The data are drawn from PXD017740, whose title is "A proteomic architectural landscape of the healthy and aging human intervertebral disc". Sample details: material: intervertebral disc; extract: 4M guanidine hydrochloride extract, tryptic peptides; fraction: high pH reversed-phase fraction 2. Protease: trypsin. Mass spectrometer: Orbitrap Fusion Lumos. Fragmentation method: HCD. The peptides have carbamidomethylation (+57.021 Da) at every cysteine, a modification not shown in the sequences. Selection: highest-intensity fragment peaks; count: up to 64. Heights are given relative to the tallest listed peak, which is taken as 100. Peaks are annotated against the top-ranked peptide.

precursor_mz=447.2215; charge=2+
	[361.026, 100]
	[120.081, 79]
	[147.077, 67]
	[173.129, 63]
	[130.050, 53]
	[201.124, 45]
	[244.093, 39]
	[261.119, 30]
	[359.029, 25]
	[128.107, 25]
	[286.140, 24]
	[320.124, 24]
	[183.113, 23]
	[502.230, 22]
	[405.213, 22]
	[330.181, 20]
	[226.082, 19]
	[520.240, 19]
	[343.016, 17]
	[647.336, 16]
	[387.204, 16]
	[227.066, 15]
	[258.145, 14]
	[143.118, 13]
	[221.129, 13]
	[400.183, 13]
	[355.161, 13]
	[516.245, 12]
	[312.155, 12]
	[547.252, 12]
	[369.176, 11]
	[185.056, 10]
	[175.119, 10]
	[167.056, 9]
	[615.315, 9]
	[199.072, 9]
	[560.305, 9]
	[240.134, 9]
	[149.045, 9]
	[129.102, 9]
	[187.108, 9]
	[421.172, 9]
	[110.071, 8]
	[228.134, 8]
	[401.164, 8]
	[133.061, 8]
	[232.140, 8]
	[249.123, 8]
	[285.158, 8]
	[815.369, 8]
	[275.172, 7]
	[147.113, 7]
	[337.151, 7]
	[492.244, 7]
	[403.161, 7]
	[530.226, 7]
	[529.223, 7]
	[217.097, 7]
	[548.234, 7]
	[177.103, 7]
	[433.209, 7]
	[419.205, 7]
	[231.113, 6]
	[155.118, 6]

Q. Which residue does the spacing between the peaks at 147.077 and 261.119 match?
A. gap=114.042; residue=asparagine (N); residue mass=114.043

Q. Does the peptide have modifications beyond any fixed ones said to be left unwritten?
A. Nope.

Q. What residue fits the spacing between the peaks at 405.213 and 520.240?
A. The difference is 115.027, which corresponds to aspartate (D), residue mass 115.027.

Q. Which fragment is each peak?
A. y1+ at 147.077, y2+ at 261.119, b2+ at 258.145, b3+ at 405.213, b4+ at 520.240, y1-NH3+ at 130.050, y2-NH3+ at 244.093, b2-H2O+ at 240.134, b3-H2O+ at 387.204, b4-H2O+ at 502.230, b5-H2O+ at 615.315, a4+ at 492.244, Imm-F at 120.081

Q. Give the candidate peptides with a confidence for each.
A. KEFDINQ, 98%

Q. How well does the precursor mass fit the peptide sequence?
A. The m/z should be 447.2218 in theory, so the error is -0.7 ppm.